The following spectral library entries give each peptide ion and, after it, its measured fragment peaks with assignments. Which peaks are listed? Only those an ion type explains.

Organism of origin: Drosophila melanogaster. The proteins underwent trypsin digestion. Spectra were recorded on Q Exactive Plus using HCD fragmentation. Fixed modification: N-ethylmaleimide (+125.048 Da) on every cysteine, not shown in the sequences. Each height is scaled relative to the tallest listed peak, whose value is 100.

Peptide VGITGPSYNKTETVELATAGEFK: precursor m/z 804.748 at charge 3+
215.139=25 (IT internal)
243.135=15 (EL internal)
270.182=18 (b3)
272.161=16 (GIT internal)
294.182=26 (y2)
329.182=18 (GITG internal)
353.219=20 (b4-H2O)
371.229=26 (b4)
400.257=21 (a5)
428.251=16 (b5)
480.246=23 (y4)
551.282=23 (y5)
652.331=52 (y6)
665.837=15 (b13-H2O^2)
723.368=70 (y7)
788.898=16 (b15^2)
836.452=50 (y8)
965.494=75 (y9)
984.489=15 (y18-NH3^2)
992.998=45 (y18^2)
1012.504=16 (y19-H2O^2)
1021.508=82 (y19^2)
1063.029=16 (y20-H2O^2)
1064.567=25 (y10)
1072.032=100 (y20^2)
1157.083=23 (y22^2)
1165.614=29 (y11)
1395.695=18 (y13)
How sure: 0.99

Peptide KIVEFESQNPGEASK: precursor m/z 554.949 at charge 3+
120.081=21 (immonium F)
129.102=34 (y1-H2O)
130.086=5 (y1-NH3)
147.113=13 (y1)
155.082=5 (PG internal)
173.092=10 (EA-CO internal)
201.087=15 (EA internal)
213.160=4 (IV internal)
216.098=11 (SQ internal)
234.145=9 (y2)
242.187=4 (b2)
249.124=4 (EF-CO internal)
277.118=7 (EF internal)
284.125=7 (PGE internal)
294.653=42 (y6^2)
305.182=9 (y3)
330.141=5 (SQN internal)
341.255=12 (b3)
343.162=4 (y7-NH3^2)
355.161=9 (PGEA internal)
376.187=4 (VEF internal)
408.219=4 (b7-H2O^2)
442.194=4 (PGEAS internal)
470.297=13 (b4)
472.251=7 (b8-H2O^2)
491.246=17 (y5)
529.763=4 (b9-NH3^2)
570.290=8 (y6-H2O)
588.299=100 (y6)
589.372=4 (a5)
617.366=24 (b5)
702.342=37 (y7)
718.414=4 (a6)
746.409=23 (b6)
813.376=5 (y8-NH3)
815.433=9 (b7-H2O)
833.442=9 (b7)
917.430=8 (y9)
943.495=5 (b8-H2O)
961.499=14 (b8)
1075.543=5 (b9)
How sure: 0.99

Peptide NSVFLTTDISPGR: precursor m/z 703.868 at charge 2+
120.081=45 (immonium F)
173.129=13 (IS-CO internal)
174.087=10 (a2)
175.119=39 (y1)
184.072=11 (b2-H2O)
185.092=12 (SP internal)
187.144=8 (LT-CO internal)
201.124=12 (IS internal)
202.082=41 (b2)
215.139=11 (LT internal)
219.149=11 (VF-CO internal)
233.165=12 (FL-CO internal)
247.144=14 (VF internal)
261.160=11 (FL internal)
273.155=10 (a3)
283.140=44 (b3-H2O)
301.151=81 (b3)
329.194=21 (y3)
416.226=30 (y4)
448.220=19 (b4)
529.310=31 (y5)
644.337=19 (y6)
745.385=44 (y7)
846.432=83 (y8)
959.515=75 (y9)
1088.568=8 (y10-H2O)
1089.573=9 (y10-H2O isotope)
1106.584=100 (y10)
1205.661=11 (y11)
How sure: 0.99

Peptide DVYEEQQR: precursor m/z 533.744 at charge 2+
84.045=8 (immonium E-H2O)
88.040=7 (a1)
112.088=3 (immonium R-NH3)
136.076=63 (immonium Y)
175.119=16 (y1)
187.108=100 (a2)
215.103=30 (b2)
265.119=10 (YE-CO internal)
293.113=14 (YE internal)
303.178=9 (y2)
426.696=21 (y6^2)
431.236=12 (y3)
560.279=38 (y4)
671.306=6 (y5-H2O)
689.321=38 (y5)
852.384=63 (y6)
How sure: 0.99

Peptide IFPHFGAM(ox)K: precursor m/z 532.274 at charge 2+
84.081=18 (immonium K-NH3)
86.097=100 (immonium L/I)
104.053=6 (immonium M)
110.072=76 (immonium H)
120.081=20 (immonium F)
129.103=37 (y1-H2O)
130.087=11 (y1-NH3)
147.113=22 (y1)
233.165=32 (a2)
261.159=11 (b2)
353.671=15 (y6^2)
370.198=12 (y7-CH4SO^2)
402.198=61 (y7^2)
475.729=8 (y8^2)
569.276=8 (y5)
739.388=11 (y7-CH4SO)
803.386=24 (y7)
How sure: 0.98